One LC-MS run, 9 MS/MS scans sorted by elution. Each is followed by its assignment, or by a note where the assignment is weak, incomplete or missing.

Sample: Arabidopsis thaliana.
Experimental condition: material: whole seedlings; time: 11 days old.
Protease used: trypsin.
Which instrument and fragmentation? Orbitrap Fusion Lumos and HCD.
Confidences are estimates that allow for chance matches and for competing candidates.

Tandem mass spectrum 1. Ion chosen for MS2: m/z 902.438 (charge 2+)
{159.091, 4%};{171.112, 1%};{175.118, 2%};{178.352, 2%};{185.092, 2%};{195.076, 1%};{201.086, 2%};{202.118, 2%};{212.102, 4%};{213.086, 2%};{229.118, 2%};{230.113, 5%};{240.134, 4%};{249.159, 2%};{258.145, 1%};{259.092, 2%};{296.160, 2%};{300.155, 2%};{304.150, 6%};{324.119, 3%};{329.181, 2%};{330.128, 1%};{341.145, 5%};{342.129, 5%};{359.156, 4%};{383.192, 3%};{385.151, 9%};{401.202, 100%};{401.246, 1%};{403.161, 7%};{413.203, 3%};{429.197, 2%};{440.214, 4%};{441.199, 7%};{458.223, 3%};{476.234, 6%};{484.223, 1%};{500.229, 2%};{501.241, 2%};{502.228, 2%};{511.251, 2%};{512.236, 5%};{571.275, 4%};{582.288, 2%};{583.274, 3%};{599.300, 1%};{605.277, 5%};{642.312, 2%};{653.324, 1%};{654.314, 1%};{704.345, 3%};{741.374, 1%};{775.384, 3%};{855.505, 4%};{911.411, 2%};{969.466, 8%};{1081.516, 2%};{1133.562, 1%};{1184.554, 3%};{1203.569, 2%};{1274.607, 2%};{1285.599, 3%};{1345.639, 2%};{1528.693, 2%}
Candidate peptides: {"QTEVAAAEEVAVEKAEE via the M+1 peak": "99%"}
Measured neutral mass: 1802.861 Da (M+1 peak)
Fragment assignments:
a2	202.118
b2-18	212.102
b2-17	213.086
b2	230.113
y2-18	259.092
EVA internal	300.155
EKA internal	329.181
y3-18	330.128
b3-18	341.145
b3-17	342.129
b3	359.156
TEVA internal	401.202
AEEV internal	429.197
b4-18	440.214
b4-17	441.199
b4	458.223
y4	476.234
b5-18	511.251
b5-17	512.236
b6-18	582.288
b6-17	583.274
y5	605.277
b7-18	653.324
b7-17	654.314
y6	704.345
y7	775.384
b9-18	911.411
b11-18	1081.516
y11	1203.569
y12	1274.607
y13	1345.639

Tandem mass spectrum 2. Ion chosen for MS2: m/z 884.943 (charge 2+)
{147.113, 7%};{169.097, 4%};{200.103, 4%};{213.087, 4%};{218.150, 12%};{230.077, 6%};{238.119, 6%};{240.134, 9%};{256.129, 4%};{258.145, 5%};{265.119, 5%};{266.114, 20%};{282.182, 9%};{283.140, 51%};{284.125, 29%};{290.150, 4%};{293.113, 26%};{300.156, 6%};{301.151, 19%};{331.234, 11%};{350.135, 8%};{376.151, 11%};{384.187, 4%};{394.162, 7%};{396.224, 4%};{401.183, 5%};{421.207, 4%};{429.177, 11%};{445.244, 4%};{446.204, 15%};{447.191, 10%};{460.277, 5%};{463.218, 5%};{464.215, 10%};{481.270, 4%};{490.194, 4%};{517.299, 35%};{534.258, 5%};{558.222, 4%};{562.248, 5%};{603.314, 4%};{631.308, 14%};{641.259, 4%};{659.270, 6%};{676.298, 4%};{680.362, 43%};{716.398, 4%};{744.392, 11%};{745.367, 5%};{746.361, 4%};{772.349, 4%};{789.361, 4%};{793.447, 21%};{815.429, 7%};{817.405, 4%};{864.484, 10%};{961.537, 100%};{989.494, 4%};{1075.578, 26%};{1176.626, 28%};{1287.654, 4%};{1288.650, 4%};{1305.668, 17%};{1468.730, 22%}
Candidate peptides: {"EK[+43.0058]YETNPALYGELAK": "85%", "something else": "15%"}
Measured neutral mass: 1767.871 Da
Fragment assignments:
y1	147.113
PA internal	169.097
y2	218.150
YE-28 internal	265.119
PAL internal	282.182
b2-18	283.140
b2-17	284.125
YE internal	293.113
GEL internal	300.156
b2	301.151
y3	331.234
YGE internal	350.135
YET-18 internal	376.151
TNPA internal	384.187
YET internal	394.162
NPAL internal	396.224
PALY internal	445.244
b3-18	446.204
b3-17	447.191
y4	460.277
LYGE internal	463.218
b3	464.215
y9(2+)	481.270
y5	517.299
PALYGE internal	631.308
b5-18	676.298
y6	680.362
y7	793.447
y8	864.484
y9	961.537
y10	1075.578
y11	1176.626
y12-18	1287.654
y12-17	1288.650
y12	1305.668
y13	1468.730

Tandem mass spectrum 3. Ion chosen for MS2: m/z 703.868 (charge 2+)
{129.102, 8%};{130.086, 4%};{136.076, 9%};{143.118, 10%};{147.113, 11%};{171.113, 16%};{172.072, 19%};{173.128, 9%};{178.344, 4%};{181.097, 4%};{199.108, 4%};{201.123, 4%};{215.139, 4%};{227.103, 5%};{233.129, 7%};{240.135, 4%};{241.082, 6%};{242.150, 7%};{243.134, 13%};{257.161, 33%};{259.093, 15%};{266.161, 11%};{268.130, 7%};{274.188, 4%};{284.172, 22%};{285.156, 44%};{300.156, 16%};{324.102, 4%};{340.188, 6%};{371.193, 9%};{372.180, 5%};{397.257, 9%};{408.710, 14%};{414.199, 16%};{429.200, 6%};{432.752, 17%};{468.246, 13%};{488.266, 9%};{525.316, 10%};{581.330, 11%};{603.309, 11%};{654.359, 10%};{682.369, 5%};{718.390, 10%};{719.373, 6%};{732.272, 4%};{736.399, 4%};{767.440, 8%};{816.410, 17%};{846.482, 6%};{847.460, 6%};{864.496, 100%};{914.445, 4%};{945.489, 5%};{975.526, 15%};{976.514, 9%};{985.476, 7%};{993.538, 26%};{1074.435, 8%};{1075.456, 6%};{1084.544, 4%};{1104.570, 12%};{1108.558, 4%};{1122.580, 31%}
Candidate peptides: {"[+43.0058]-AGLEEPLEQIHK": "90%"}
Measured neutral mass: 1405.721 Da
Fragment assignments:
y1-18	129.102
y1-17	130.086
GL-28 internal	143.118
y1	147.113
GL internal	171.113
b2	172.072
EP-28 internal	199.108
LE-28 internal	215.139
EP internal	227.103
EE-18 internal	241.082
QI internal	242.150
LE internal	243.134
a3	257.161
EE internal	259.093
y2-18	266.161
y2	284.172
b3	285.156
GLE internal	300.156
EPL internal	340.188
LEQ internal	371.193
LEE internal	372.180
y3	397.257
b4	414.199
GLEE internal	429.200
y7(2+)	432.752
PLEQ internal	468.246
y8-18(2+)	488.266
y4	525.316
PLEQI internal	581.330
y5	654.359
PLEQIH internal	718.390
y6	767.440
y7-18	846.482
y7	864.496
y8-18	975.526
y8-17	976.514
y8	993.538
y9-18	1104.570
y9	1122.580

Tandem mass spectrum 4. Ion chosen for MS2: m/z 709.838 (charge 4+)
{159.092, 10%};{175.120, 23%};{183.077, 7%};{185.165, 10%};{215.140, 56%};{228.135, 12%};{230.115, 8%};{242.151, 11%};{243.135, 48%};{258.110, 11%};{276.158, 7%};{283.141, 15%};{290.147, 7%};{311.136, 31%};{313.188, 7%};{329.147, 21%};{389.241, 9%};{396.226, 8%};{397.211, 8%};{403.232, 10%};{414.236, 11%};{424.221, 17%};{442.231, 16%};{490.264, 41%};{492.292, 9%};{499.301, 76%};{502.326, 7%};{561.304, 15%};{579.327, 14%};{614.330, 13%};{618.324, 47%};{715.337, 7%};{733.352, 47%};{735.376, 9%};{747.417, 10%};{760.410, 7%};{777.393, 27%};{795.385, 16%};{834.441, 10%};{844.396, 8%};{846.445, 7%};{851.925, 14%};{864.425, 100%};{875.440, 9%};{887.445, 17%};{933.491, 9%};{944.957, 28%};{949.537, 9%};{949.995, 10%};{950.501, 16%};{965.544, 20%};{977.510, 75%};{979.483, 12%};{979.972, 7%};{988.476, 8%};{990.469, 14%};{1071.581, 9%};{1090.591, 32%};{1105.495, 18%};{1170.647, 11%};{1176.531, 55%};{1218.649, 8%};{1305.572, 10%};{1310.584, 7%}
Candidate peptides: {"IGIAHSPAWFEAH[+57.0215]DLADSQDGASIDR": "50%", "IGIAHSPAWFE[+57.0215]AHDLADSQDGASIDR": "20%", "something else": "30%"}
The peaks do not settle the modification site.
Measured neutral mass: 2835.323 Da
Fragment assignments for the leading candidate:
W immonium	159.092
y1	175.120
GIA internal	242.151
y2	290.147
y3	403.232
y4	490.264
b5	492.292
y5	561.304
b6	579.327
y6	618.324
y7-18	715.337
y7	733.352
b8	747.417
b14(2+)	795.385
b15(2+)	851.925
b16(2+)	887.445
b9	933.491
b17(2+)	944.957
b18(2+)	988.476

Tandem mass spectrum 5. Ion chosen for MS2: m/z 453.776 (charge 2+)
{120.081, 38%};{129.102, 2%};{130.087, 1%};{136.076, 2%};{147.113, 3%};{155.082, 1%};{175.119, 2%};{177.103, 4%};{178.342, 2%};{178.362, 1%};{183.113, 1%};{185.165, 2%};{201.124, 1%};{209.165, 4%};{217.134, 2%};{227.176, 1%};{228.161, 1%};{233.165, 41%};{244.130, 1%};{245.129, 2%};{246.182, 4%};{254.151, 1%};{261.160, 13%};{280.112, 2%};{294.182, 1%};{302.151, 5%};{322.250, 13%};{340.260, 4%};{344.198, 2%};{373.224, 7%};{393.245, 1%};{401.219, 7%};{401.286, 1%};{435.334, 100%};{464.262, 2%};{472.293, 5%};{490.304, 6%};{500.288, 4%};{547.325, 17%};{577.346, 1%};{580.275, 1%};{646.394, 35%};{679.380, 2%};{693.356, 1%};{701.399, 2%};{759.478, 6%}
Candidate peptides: {"FLVGPFVK": "99%"}
Measured neutral mass: 905.537 Da
Fragment assignments:
F immonium	120.081
y1-18	129.102
y1-17	130.087
y1	147.113
GP internal	155.082
PF-28 internal	217.134
a2	233.165
PF internal	245.129
y2	246.182
VGP internal	254.151
b2	261.160
GPF internal	302.151
PFV internal	344.198
VGPF internal	401.219
y4-18	472.293
y4	490.304
y5	547.325
y6	646.394
y7	759.478

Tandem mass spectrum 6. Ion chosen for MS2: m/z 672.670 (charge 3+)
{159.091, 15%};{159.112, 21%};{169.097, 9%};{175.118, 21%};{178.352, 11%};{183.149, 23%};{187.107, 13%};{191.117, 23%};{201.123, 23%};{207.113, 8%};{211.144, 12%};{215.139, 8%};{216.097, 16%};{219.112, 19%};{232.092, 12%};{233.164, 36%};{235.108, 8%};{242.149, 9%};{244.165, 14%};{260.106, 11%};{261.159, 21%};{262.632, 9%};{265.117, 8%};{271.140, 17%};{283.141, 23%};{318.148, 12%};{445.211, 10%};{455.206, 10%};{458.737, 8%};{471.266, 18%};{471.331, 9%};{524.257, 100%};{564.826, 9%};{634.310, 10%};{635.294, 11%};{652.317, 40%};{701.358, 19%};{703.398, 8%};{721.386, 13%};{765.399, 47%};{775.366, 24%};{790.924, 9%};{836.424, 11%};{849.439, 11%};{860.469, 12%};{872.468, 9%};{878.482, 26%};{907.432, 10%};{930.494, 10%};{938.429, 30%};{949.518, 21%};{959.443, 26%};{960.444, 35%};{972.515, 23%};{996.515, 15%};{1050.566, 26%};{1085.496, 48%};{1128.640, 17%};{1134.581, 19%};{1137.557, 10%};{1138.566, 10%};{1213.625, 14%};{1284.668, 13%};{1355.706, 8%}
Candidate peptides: {"SGSPANFAAYTALLQPHDR": "99%"}
Measured neutral mass: 2014.988 Da
Fragment assignments:
y1	175.118
b3	232.092
y4(2+)	262.632
PAN internal	283.141
y5-17(2+)	318.148
y4	524.257
y5-18	634.310
y5-17	635.294
y5	652.317
y6	765.399
y7-18	860.469
y7	878.482
y8	949.518
y9	1050.566
y10	1213.625
y11	1284.668
y12	1355.706

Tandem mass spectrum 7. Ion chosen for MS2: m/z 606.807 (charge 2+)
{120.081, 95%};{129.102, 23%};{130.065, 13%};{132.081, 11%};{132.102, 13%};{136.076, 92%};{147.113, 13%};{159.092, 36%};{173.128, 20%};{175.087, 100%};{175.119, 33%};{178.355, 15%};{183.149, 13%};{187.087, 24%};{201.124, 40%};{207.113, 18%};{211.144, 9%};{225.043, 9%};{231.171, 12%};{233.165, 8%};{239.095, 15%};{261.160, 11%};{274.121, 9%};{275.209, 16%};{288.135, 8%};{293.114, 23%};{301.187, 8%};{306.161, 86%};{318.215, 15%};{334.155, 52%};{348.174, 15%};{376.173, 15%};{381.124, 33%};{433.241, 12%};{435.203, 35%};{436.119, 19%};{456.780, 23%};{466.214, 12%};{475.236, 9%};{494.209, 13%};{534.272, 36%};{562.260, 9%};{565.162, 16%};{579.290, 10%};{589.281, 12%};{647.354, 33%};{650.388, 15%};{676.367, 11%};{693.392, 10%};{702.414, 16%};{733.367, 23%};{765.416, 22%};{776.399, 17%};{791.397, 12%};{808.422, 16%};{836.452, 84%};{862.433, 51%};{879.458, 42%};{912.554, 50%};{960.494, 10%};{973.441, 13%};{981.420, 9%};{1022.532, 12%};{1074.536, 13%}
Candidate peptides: {"FWADFIDK[+43.0058]K": "90%"}
Measured neutral mass: 1211.599 Da
Fragment assignments:
F immonium	120.081
y1-18	129.102
y1	147.113
W immonium	159.092
y2-17	301.187
a2	306.161
y2	318.215
b2	334.155
y3	433.241
y5-17	676.367
y5	693.392
y6-17	791.397
y6	808.422
y7-17	862.433
y7	879.458

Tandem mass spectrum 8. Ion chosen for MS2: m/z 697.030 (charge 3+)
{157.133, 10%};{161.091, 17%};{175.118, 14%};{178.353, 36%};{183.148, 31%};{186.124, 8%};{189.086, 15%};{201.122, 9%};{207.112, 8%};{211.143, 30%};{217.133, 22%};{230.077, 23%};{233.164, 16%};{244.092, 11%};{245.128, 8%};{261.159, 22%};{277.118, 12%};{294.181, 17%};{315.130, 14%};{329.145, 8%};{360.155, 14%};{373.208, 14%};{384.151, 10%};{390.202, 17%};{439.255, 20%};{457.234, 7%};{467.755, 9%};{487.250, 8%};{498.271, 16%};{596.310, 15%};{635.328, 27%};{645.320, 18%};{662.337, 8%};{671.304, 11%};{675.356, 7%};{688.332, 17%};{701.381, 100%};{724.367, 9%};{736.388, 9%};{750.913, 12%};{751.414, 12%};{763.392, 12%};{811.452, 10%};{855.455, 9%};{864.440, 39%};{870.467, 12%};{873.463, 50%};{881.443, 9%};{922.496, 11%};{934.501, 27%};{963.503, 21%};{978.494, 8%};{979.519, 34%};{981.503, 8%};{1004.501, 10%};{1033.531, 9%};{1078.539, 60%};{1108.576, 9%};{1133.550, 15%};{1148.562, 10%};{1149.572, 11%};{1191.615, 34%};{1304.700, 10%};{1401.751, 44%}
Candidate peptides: {"STK[+43.0058]DNVPLIDVTQHGFFK": "85%", "something else": "15%"}
Measured neutral mass: 2088.068 Da
Fragment assignments:
a2	161.091
PL-28 internal	183.148
b2	189.086
VT internal	201.122
PL internal	211.143
DN internal	230.077
y2	294.181
DNV internal	329.145
PLID internal	439.255
y4	498.271
y10(2+)	596.310
y5	635.328
b6-17	671.304
b6	688.332
y12(2+)	701.381
y13(2+)	750.913
y13(2+)+i	751.414
y6	763.392
y7	864.440
b8-17	881.443
y8	963.503
y9	1078.539
y10	1191.615
y11	1304.700
y12	1401.751

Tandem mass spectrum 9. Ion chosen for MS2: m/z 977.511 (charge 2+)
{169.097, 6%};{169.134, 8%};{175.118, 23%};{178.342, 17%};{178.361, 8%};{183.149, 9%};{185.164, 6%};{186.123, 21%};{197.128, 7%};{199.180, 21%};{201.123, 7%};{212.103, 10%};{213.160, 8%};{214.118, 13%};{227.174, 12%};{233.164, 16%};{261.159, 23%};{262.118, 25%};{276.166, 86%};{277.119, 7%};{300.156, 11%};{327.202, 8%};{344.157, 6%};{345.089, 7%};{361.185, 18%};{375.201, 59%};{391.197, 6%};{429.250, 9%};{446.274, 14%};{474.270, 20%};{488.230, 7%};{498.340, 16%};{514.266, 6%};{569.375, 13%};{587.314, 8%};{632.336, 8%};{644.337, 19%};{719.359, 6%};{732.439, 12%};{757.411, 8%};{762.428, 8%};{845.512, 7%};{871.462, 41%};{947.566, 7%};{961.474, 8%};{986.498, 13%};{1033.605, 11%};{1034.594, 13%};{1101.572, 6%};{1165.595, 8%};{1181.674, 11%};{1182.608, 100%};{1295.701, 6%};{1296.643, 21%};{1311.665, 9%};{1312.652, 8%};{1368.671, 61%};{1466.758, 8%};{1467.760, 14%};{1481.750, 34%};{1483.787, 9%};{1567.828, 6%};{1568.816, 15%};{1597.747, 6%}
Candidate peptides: {"IIC[+57.0215]TGNDFSTLYAPLIR": "90%"}
Measured neutral mass: 1953.007 Da
Fragment assignments:
y1	175.118
a2	199.180
b2	227.174
y4	498.340
y5	569.375
y6	732.439
y7	845.512
y9	1033.605
y11	1295.701
y13	1466.758
y13+i	1467.760
y14	1567.828